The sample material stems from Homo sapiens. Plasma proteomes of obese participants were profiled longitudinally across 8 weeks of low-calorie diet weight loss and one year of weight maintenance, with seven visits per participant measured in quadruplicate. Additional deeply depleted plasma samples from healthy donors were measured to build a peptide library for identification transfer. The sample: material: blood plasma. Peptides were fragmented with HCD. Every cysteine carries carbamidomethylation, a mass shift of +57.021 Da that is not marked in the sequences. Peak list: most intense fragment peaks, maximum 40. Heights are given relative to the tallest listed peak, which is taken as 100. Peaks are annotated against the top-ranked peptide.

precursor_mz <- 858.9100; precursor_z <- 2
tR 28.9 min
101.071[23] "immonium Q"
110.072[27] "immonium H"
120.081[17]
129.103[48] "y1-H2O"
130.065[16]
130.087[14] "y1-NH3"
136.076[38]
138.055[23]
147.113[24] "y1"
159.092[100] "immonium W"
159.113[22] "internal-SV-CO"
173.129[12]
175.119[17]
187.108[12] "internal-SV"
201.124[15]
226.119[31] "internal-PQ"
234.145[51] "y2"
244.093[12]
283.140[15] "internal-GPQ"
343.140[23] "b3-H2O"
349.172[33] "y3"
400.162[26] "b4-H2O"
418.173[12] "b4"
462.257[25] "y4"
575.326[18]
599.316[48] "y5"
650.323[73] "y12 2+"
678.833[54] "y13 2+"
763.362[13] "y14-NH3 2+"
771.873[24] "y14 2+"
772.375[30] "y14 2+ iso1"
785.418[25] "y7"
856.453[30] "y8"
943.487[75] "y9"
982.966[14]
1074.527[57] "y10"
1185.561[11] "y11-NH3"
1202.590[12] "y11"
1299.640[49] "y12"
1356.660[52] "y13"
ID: SSWGPQMSASVHLDSK
Estimated probability: 0.99
Modified residues: none | Molecular formula: C73H113N21O25S | Observed mass: 1715.805 Da | Order not fixed by the main ion series: S10-V11